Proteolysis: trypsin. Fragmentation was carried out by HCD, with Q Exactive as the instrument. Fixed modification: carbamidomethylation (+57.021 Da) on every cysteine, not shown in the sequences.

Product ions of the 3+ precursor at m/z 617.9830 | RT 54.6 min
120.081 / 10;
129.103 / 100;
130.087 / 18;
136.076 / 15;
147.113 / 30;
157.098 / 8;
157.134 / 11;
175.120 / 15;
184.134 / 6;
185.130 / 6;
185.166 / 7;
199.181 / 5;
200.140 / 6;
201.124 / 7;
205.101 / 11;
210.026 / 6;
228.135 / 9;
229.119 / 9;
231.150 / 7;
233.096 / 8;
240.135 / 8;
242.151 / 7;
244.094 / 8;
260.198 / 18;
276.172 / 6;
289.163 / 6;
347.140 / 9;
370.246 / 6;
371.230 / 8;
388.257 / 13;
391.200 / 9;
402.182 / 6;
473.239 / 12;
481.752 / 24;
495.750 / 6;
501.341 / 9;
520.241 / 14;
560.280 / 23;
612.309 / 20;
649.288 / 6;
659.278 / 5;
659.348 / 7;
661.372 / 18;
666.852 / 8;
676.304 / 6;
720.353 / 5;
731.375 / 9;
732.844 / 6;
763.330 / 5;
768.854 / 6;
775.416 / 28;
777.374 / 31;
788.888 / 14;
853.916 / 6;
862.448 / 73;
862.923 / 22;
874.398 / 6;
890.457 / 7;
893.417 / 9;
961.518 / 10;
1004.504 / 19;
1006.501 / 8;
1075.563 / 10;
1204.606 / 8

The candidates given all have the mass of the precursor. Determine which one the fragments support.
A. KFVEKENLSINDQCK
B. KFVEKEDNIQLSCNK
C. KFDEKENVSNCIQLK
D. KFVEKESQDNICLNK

C = KFDEKENVSNCIQLK. The b and y ion matches total 4 for A, 5 for B, 20 for C and 3 for D.

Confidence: 99%
Identified fragments: 129.103 (y1-H2O), 862.448 (y7), 777.374 (b6), 147.113 (y1), 775.416 (y6), 612.309 (p-NH3^3), 130.087 (y1-NH3), 260.198 (y2), 661.372 (y5), 520.241 (b4), 788.888 (y13^2), 388.257 (y3), 961.518 (y8), 1075.563 (y9), 120.081 (Imm-F), 391.200 (b3), 731.375 (y12^2), 501.341 (y4), 371.230 (y3-NH3), 1204.606 (y10), 666.852 (y11^2), 244.094 (int(EN)), 242.151 (int(IQ)), 676.304 (b11^2), 495.750 (b8^2), 853.916 (y14-NH3^2), 732.844 (b12^2), 370.246 (y3-H2O), 276.172 (b2), 402.182 (int(CIQ)), 874.398 (b7-NH3)